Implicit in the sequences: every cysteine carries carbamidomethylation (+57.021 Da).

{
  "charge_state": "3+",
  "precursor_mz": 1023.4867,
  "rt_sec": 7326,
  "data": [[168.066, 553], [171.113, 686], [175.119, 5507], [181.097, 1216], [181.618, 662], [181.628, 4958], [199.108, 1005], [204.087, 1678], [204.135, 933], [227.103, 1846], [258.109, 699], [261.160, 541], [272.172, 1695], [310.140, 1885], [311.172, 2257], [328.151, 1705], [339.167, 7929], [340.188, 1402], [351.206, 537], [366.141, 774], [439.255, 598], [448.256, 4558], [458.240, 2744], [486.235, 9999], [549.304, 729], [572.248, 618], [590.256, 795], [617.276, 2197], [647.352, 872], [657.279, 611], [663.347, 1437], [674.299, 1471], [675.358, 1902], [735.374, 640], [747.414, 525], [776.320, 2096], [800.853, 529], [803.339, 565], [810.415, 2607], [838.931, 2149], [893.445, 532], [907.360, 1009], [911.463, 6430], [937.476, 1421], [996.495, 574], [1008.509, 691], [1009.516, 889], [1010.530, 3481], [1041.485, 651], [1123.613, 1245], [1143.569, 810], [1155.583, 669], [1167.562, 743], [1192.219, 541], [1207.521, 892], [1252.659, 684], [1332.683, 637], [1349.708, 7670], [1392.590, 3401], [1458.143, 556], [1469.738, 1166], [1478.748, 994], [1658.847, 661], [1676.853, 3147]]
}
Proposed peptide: (pyro)-QNLFMGEEQFNAPTEPELVTFNTPFGK
P(correct): 0.99
Lower-ranked matches: none found
Elemental formula: C140H202N32O44S; Calculated mass: 3067.4273 Da; Error: +3.6 ppm; Intensity explained: 72%; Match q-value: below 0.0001; Taxon: Cricetulus griseus; Precursor neutral mass: 3067.438 Da; Order not shown by the fragments: Q1-L3, E8-A12, P13-T14, G26-K27
Interpreted peaks:
171.113	internal-PT-CO
181.097	internal-PT-H2O
199.108	internal-PT
204.135	y(2)
227.103	internal-EP
258.109	internal-EQ
261.160	internal-LF
310.140	internal-PTE-H2O
311.172	a(3)
328.151	internal-PTE
339.167	b(3)
340.188	internal-PEL
351.206	y(3)
439.255	internal-PELV
448.256	y(4)
458.240	a(4)
486.235	b(4)
549.304	y(5)
617.276	b(5)
663.347	y(6)
674.299	b(6)
675.358	y(12) 2+
803.339	b(7)
810.415	y(7)
838.931	y(15) 2+
893.445	y(8)-H2O
911.463	y(8)
996.495	y(18)-NH3 2+
1010.530	y(9)
1123.613	y(10)
1252.659	y(11)
1332.683	y(12)-NH3
1349.708	y(12)
1392.590	b(12)
1478.748	y(13)
1658.847	y(15)-H2O
1676.853	y(15)

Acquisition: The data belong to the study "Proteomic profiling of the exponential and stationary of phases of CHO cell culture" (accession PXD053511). The analysed material came from Cricetulus griseus. Recorded for this sample: strain: CHO-K1GS (non-antibody producing); material: cell pellet; medium: CD FortiCHO with 4 mM L-glutamine; treatment: cycloheximide before harvest; dose: 100 µg/ml for 5 min; time: 96 h (exponential phase). The sample was digested using trypsin. The mass spectrometer used was Orbitrap Eclipse, with HCD as the fragmentation method.